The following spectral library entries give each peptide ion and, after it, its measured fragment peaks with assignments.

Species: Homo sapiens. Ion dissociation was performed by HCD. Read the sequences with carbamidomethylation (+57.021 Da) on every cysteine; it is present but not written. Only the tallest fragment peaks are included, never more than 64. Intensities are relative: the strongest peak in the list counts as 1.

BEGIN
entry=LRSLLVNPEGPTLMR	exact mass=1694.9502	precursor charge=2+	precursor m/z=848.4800
   Product m/z              I            Ion
============================================
       120.081           0.12
       129.102           0.13
       136.076           0.11
       147.113           0.04
       171.113           0.09
       173.129           0.09     int. SL-CO
       175.119           0.37             y1
       181.097           0.04
       201.124           0.12        int. SL
       226.155           0.07
       244.166           0.11
       253.166           0.36         b2-NH3
       255.019           0.04
       270.193           0.13             b2
       284.009           0.21
       288.203           0.05
       296.197           0.09   int. SLL-H2O
       306.159           0.07             y2
       312.146           0.15
       313.025           0.36
       314.208           0.08       int. SLL
       322.188           0.08
       340.199           0.08         b3-NH3
       342.178           0.14
       347.160           0.09
       357.226           0.09             b3
       376.152           0.12
       435.273           0.23
       453.281           0.04         b4-NH3
       470.310           0.04             b4
       579.223           0.07
       583.393           0.09             b5
       619.357           0.24
       654.469           0.09             a6
       657.341           0.14         y6-NH3
       674.367           1.00             y6
       677.344           0.08
       682.461           0.14             b6
       740.873           0.13
       741.384           0.12
       779.478           0.04         b7-NH3
       783.420           0.04      y14-NH3++
       796.508           0.28             b7
       826.471           0.10
       831.457           0.07
       839.474           0.15 precursor-H2O++
       840.454           0.11
       900.463           0.31             y8
       994.613           0.14             a9
       997.483           0.12         y9-NH3
      1014.499           0.32             y9
      1022.604           0.58             b9
      1038.500           0.20
      1039.516           0.06
      1075.581           0.04
      1079.624           0.07            b10
      1113.572           0.14            y10
      1226.665           0.08            y11
      1325.594           0.04
      1339.740           0.04            y12
      1426.776           0.19            y13
      1427.803           0.17
      1493.853           0.04            a14
      1521.854           0.11            b14
END
Reliability: confident, 99%

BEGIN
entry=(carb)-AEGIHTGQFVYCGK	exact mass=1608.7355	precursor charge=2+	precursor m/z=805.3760
   Product m/z              I            Ion
============================================
       147.113           0.21             y1
       157.097           0.32
       157.133           0.15
       185.128           0.16
       204.134           0.55             y2
       211.144           0.16
       239.113           0.15        int. HT
       244.093           0.21             b2
       256.166           0.14
       258.106           0.13
       262.151           0.30
       301.114           0.89             b3
       341.182           0.20
       364.164           0.89             y3
       414.194           0.13             b4
       417.174           0.16
       480.252           0.13
       508.246           0.16
       527.228           0.92             y4
       551.258           0.41             b5
       565.403           0.14
       589.776           0.20      y10-H2O++
       590.276           0.21 y10-H2O++ isotope
       598.780           0.77          y10++
       609.301           0.15
       626.295           0.24             y5
       652.307           0.24             b6
       670.333           0.12
       683.831           0.24          y12++
       739.344           0.15      y13-H2O++
       748.422           0.68
       748.924           0.71
       773.360           0.24             y6
       774.862           0.27
       783.872           1.00
       796.367           0.27 precursor-H2O++
       796.859           0.49 precursor-NH3++
       837.386           0.25             b8
       838.376           0.34
       862.469           0.36
       890.509           0.30
       926.983           0.23
       927.495           0.29
       941.445           0.18
       958.445           0.65             y8
       967.417           0.38         b9-NH3
       970.507           0.57
       984.451           0.40             b9
      1019.518           0.18
      1028.023           0.88
      1040.520           0.18
      1058.557           0.14
      1059.494           0.76             y9
      1066.485           0.13        b10-NH3
      1077.558           0.23
      1078.064           0.42
      1080.499           0.14
      1083.527           0.39            b10
      1137.520           0.80
      1196.547           0.68            y10
      1246.592           0.18            b11
      1247.581           0.16
      1424.670           0.14
      1495.832           0.23
END
Reliability: confident, 99%